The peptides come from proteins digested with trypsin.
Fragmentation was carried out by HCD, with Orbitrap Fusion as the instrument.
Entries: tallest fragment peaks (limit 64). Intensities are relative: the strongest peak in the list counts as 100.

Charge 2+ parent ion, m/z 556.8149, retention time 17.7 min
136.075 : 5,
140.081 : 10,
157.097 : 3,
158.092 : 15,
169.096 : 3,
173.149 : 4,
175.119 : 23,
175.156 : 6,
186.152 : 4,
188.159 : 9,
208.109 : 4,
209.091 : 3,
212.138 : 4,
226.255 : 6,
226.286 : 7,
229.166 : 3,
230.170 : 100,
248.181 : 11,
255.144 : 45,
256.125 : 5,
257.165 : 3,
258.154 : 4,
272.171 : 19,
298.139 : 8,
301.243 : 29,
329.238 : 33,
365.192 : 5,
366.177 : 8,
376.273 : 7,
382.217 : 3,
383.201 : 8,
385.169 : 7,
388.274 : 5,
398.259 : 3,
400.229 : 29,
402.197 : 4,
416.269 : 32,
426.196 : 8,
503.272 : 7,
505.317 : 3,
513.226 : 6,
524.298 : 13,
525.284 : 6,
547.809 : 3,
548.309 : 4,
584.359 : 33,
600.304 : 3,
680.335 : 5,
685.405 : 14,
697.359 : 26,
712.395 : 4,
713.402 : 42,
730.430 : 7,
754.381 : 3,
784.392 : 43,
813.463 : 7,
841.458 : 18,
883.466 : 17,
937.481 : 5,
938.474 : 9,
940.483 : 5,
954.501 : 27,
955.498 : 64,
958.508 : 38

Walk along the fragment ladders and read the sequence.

The 2+ precursor ion, m/z 556.8149, has neutral mass 1111.615 Da.

y series (read from the C-terminus; start 19.018, water plus a proton):
y1 175.119: +156.101 = R
y2 272.171: +97.052 = P
y3 400.229: +128.058 = Q
y5 600.304: +200.075 = perhaps A + E (order unknown)
y6 697.359: +97.055 = P
y7 784.392: +87.033 = S
The last y ion falls 328.23 short of MH+, which corresponds to V with the terminal +229.16

In the b series, reading runs from the N-terminus and begins at a proton (1.007):
b1 329.238: +328.231 = V with the terminal +229.16
b2 416.269: +87.031 = S
b4 584.359: +168.090 = perhaps A + P (order unknown)
b5 713.402: +129.043 = E
b6 841.458: +128.056 = Q
MH+ - H2O - last b ion: 253.15 = perhaps P + R (order unknown)

Given the precursor mass, the b ion at 584.359 and the y ion at 600.304 break bonds that are 71.03 apart: A

The matched peptide is [+229.1629]-VSPAEQPR, calculated mass 1111.619 Da.

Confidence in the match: confident, 99%
Fragment matches: {"175.12": "y1+", "272.17": "y2+", "400.23": "y3+", "600.30": "y5+", "697.36": "y6+", "784.39": "y7+", "329.24": "b1+", "416.27": "b2+", "584.36": "b4+", "713.40": "b5+", "841.46": "b6+", "158.09": "y1-NH3+", "255.14": "y2-NH3+", "382.22": "y3-H2O+", "383.20": "y3-NH3+", "680.34": "y6-NH3+", "398.26": "b2-H2O+", "301.24": "a1+", "388.27": "a2+", "685.41": "a5+", "813.46": "a6+", "547.81": "p-H2O++", "169.10": "int(PA)", "298.14": "int(PAE)", "385.17": "int(SPAE)", "426.20": "int(PAEQ)", "230.17": "intact tag", "548.31": "p-H2O++ 13C"}